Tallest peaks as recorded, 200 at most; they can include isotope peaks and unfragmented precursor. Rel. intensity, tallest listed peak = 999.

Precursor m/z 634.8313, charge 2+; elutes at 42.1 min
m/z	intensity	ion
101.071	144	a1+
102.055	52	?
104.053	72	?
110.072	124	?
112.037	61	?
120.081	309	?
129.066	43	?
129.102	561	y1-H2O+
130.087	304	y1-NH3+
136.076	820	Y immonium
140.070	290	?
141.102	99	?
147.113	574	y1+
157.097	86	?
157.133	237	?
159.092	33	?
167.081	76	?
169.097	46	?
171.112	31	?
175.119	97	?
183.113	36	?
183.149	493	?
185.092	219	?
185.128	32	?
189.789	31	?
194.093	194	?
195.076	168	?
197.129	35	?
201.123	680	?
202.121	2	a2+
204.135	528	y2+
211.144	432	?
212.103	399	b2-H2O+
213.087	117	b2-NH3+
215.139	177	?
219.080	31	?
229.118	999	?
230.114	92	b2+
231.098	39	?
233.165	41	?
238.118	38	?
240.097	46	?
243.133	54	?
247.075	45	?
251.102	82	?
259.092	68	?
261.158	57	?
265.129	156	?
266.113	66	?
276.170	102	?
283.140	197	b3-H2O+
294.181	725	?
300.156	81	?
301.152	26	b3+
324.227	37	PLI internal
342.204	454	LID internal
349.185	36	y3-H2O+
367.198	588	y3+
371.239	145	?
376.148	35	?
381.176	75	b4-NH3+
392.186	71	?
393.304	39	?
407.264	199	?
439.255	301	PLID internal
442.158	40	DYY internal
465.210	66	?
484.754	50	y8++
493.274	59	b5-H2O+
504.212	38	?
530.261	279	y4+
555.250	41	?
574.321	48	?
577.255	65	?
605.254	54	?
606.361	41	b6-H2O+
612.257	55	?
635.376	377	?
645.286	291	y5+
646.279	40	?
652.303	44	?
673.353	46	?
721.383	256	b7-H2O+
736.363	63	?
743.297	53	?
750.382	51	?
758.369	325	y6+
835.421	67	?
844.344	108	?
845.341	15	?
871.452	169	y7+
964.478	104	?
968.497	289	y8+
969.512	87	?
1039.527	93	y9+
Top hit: QTAPLIDYYGK
Chance of being right: 0.99
Runners-up: none
Molecular formula: C59H89N13O18 | Theoretical neutral mass: 1267.6449 Da | Precursor error: +2.5 ppm | Share of listed intensity explained: 45% | Source protein: Adenylate kinase (adk, S6A923) | Measured neutral mass: 1267.648 Da | Stretches of unproven order: Q1-T2

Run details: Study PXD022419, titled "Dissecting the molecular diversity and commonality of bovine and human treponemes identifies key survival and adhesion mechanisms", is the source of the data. Sample details: organism: Treponema pedis; material: cell pellet. Peptides were generated by digestion with trypsin. Instrument used: Q Exactive.